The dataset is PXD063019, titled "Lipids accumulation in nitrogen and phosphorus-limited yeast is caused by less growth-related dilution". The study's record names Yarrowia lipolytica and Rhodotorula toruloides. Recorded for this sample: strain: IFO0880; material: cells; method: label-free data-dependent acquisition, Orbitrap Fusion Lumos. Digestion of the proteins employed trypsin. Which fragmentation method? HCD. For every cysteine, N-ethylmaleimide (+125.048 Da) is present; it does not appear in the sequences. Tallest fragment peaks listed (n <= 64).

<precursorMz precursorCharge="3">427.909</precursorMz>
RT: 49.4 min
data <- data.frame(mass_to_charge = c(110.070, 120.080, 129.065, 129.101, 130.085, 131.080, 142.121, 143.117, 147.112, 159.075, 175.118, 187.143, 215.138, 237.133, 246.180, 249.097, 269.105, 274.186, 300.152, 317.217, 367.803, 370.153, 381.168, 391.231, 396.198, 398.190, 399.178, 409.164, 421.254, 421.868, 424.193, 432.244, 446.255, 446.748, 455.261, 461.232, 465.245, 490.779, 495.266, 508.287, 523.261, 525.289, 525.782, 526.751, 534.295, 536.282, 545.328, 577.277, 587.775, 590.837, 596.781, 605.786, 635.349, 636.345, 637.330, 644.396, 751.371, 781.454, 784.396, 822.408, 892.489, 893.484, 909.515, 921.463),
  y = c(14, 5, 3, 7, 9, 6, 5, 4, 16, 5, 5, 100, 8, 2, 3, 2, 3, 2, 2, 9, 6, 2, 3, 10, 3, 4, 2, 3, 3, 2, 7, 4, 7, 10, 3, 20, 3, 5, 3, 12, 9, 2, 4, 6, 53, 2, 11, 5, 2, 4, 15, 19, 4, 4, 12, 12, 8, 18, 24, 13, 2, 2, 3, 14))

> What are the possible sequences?
  TISAQHVLDAVK [high]

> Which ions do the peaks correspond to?
110.070,imm. H
129.101,y1-H2O+
130.085,y1-NH3+
131.080,int(SA-CO)
147.112,y1+
159.075,int(SA)
187.143,a2+
215.138,b2+
237.133,int(HV)
246.180,y2+
300.152,int(LDA)
317.217,y3+
391.231,y7++
424.193,int(SAQH)
432.244,y4+
446.255,y8-H2O++
446.748,y8-NH3++
455.261,y8++
465.245,int(HVLD)
490.779,y9++
525.289,y10-H2O++
525.782,y10-NH3++
534.295,y10++
545.328,y5+
590.837,y11++
644.396,y6+
781.454,y7+
892.489,y8-NH3+
893.484,y8-NH3+ isotope
909.515,y8+
Probably co-isolated: AGTMHFESFVR (3+, m/z 427.87): b2+ 129.065, y1+ 175.118, y2+ 274.186, y3+ 421.254, y4+ 508.287, y5+ 637.330, y6+ 784.396